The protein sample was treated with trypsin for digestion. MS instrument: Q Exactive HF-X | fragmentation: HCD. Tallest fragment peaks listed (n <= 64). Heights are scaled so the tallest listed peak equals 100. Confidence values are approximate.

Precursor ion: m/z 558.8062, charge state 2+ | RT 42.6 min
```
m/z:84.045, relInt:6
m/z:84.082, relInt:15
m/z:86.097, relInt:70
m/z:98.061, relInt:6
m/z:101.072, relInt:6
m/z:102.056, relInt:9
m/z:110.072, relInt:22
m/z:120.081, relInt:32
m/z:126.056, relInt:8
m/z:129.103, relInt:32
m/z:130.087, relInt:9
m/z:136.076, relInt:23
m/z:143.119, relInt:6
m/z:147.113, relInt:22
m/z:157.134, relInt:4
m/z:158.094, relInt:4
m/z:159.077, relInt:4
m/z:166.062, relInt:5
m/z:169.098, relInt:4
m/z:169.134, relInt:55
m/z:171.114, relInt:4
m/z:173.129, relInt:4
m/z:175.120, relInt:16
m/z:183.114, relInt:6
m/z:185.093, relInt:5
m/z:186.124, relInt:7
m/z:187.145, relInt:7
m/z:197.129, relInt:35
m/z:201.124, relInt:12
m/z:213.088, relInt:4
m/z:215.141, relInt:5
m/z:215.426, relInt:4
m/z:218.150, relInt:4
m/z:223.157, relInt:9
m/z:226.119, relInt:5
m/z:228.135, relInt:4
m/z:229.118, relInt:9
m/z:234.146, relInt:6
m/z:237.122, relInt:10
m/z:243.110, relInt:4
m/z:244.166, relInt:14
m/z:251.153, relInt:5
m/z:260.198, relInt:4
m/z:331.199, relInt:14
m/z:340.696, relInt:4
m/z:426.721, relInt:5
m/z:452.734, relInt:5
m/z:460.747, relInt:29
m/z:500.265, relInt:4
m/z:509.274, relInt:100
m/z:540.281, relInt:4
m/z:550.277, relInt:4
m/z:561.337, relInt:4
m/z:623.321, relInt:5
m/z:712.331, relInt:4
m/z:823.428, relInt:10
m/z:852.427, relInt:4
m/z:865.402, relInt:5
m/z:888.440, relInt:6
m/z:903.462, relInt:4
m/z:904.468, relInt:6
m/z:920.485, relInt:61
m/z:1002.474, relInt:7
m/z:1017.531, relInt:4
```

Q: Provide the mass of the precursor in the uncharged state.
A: 1115.598 Da = 2 × (m/z − 1.00728).

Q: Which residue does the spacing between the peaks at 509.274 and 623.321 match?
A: The residue mass of asparagine (N) is 114.043, which matches the gap of 114.047.

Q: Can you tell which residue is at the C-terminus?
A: That is lysine (K).

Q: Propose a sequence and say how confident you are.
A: VPPSINQFSK
Confidence: very strong, 99%

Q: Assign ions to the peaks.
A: {"y1+": 147.113, "y2+": 234.146, "y4+": 509.274, "y5+": 623.321, "y7+": 823.428, "y8+": 920.485, "y8++": 460.747, "y9+": 1017.531, "b2+": 197.129, "y1-H2O+": 129.103, "y1-NH3+": 130.087, "y8-NH3+": 903.462, "y9-H2O++": 500.265, "a2+": 169.134, "SI-CO internal": 173.129, "SI-H2O internal": 183.114, "PS internal": 185.093, "SI internal": 201.124, "IN internal": 228.135, "NQ internal": 243.110, "PSINQ internal": 540.281, "immonium Q-NH3": 84.045, "immonium K-NH3": 84.082, "immonium L/I": 86.097, "immonium Q": 101.072, "immonium F": 120.081}

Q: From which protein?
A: 60S ribosomal protein L7a (Esi_0043_0040, D8LN40), residues 68 to 77.

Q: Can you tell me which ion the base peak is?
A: m/z 509.274: y4+, the last 4 residues (QFSK), charge 1+.